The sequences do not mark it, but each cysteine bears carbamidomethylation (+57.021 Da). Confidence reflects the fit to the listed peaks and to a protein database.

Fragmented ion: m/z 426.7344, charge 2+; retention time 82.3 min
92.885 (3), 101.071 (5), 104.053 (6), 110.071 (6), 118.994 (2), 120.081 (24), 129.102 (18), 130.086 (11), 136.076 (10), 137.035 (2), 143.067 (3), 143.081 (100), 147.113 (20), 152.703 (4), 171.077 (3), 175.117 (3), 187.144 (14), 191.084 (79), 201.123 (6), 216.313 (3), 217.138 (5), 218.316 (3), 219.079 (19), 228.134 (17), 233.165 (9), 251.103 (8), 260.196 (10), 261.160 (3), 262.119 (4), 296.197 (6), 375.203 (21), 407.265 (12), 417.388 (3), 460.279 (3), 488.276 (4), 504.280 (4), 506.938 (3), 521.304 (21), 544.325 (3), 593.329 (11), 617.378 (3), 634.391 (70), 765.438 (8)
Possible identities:
#1 SMLNFLK, secure
Mods: none | Matched intensity: 61% | Backbone bonds with an ion: 6 of 6 | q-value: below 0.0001 | Precursor neutral mass: 851.454 Da
Labelled peaks: immonium M 104.05, immonium F 120.08, y1-H2O 129.10, y1-NH3 130.09, y1 147.11, a2 191.08, b2 219.08, internal LN 228.13, y2 260.20, y4++ 261.16, internal NF 262.12, internal LNF 375.20, y3 407.27, y4-NH3 504.28, y4 521.30, y5 634.39, y6 765.44

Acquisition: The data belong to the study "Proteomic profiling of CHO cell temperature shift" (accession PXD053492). Species of origin: Cricetulus griseus. The sample: strain: CHO-K1 (monoclonal antibody producing); material: cells; medium: SFM-II; treatment: 37 °C (no shift). The sample was digested using trypsin. Setup: Orbitrap Eclipse, HCD.